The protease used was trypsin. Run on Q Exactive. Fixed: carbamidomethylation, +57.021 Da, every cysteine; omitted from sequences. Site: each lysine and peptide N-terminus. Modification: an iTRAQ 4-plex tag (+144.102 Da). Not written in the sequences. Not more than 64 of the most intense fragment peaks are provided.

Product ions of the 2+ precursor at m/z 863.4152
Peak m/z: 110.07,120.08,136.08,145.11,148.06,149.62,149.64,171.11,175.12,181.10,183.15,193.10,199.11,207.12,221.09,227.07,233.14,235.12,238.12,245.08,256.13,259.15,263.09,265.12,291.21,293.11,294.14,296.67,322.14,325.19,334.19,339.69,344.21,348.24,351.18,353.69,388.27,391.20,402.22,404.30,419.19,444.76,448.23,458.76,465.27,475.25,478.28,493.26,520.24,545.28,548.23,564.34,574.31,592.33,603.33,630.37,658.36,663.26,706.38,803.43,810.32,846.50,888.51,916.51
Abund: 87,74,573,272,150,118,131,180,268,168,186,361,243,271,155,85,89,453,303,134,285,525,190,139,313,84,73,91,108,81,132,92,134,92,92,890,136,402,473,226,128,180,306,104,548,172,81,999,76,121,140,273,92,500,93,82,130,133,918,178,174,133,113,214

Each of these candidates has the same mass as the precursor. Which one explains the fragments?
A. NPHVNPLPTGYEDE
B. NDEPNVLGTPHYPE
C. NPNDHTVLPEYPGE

Option A. The b and y ion matches total 10 for A, 2 for B and 2 for C.

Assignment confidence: 99%
Peak labels:
110.07	imm. H
136.08	imm. Y
145.11	cleaved tag
148.06	y1
238.12	int(PTG-H2O)
245.08	y2-H2O
256.13	int(PTG)
259.15	b1
263.09	y2
322.14	int(TGY)
325.19	int(NPL)
334.19	int(PHV)
351.18	int(HVN)
419.19	int(PTGY)
448.23	int(PHVN)
458.76	b7 2+
465.27	a3
493.26	b3
545.28	int(PHVNP)
548.23	int(PTGYE)
564.34	a4
592.33	b4
658.36	int(PHVNPL)
663.26	int(PTGYED)
706.38	b5
803.43	b6
810.32	y7
888.51	a7
916.51	b7